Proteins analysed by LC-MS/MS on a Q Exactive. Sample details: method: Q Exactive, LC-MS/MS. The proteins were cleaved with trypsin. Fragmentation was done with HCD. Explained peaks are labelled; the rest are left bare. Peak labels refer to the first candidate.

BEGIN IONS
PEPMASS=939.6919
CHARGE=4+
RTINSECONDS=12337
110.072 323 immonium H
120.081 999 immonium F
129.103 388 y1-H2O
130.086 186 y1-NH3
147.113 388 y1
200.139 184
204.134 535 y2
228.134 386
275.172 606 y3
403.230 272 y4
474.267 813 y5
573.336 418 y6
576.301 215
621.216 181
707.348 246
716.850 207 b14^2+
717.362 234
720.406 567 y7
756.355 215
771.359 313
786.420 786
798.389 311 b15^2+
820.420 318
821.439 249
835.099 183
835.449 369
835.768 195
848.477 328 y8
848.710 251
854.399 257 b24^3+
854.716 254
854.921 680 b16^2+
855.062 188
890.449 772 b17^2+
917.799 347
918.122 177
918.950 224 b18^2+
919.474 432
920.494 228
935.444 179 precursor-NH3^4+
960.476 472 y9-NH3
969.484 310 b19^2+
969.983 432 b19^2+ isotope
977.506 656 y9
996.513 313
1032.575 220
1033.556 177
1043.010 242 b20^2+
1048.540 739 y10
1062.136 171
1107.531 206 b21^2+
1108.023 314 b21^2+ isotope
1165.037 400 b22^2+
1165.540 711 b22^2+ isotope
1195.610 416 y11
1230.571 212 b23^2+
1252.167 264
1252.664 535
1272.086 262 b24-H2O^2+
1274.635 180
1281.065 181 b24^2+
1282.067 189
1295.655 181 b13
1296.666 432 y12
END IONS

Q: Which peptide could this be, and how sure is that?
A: VVSHC(cam)LELGAASAHYIAGTM(ox)EDMTFAEQFVAQAGK
Match probability: 95%

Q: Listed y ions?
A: y1, y2, y3, y4, y5, y6, y7, y8, y9, y10, y11 and y12.